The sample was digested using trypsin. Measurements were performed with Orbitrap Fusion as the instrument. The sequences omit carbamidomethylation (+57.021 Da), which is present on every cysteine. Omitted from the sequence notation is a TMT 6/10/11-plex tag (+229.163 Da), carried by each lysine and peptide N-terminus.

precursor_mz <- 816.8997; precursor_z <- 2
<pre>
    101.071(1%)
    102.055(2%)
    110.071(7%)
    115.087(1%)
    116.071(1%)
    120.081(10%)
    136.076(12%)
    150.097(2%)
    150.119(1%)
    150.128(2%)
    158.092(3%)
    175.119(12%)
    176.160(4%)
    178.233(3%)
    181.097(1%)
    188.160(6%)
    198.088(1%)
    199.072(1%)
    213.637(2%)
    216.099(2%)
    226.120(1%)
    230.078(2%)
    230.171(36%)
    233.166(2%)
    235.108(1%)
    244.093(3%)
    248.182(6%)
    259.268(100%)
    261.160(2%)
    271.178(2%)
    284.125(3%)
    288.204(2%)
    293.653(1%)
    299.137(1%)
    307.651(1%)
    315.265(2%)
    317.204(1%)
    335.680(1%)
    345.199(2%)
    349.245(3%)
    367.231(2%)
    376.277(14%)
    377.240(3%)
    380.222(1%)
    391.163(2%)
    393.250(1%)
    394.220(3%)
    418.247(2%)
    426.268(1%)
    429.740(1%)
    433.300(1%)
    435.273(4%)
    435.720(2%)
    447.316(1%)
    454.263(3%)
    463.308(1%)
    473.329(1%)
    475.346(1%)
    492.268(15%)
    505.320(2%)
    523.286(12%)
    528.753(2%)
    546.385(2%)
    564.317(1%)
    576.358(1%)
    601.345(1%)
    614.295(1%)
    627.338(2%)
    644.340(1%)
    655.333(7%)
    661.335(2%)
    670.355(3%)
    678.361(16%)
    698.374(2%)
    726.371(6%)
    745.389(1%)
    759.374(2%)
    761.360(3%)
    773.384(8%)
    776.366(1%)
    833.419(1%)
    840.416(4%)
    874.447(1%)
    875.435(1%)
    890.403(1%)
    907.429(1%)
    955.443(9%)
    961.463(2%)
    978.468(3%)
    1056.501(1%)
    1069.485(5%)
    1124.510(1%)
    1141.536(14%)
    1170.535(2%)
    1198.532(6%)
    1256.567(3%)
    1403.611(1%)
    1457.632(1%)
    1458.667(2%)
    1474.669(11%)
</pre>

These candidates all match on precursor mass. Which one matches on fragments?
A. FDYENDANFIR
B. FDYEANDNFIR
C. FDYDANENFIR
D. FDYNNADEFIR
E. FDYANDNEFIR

E, FDYANDNEFIR. The b and y ions that match come to 11 for A, 11 for B, 13 for C, 13 for D and 18 for E.

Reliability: very strong
Fragment matches: 230.171 cleaved tag | 678.361 y5+ | 492.268 b2+ | 1141.536 y9+ | 136.076 imm(Y) | 175.119 y1+ | 120.081 imm(F) | 955.443 b6+ | 655.333 b3+ | 726.371 b4+ | 1198.532 b8+ | 1069.485 b7+ | 435.273 y3+ | 840.416 b5+ | 349.245 a1+ | 158.092 y1-NH3+ | 1256.567 y10+ | 978.468 y8+ | 377.240 b1+ | 661.335 y5-NH3+ | 698.374 a4+ | 1170.535 a8+ | 418.247 y3-NH3+ | 102.055 imm(E) | 288.204 y2+ | 627.338 a3+ | 271.178 y2-NH3+ | 391.163 internal NEF | 1458.667 b10+ | 907.429 y7+ | 564.317 y4+ | 1124.510 y9-NH3+ | 776.366 y6-NH3+ | 890.403 y7-NH3+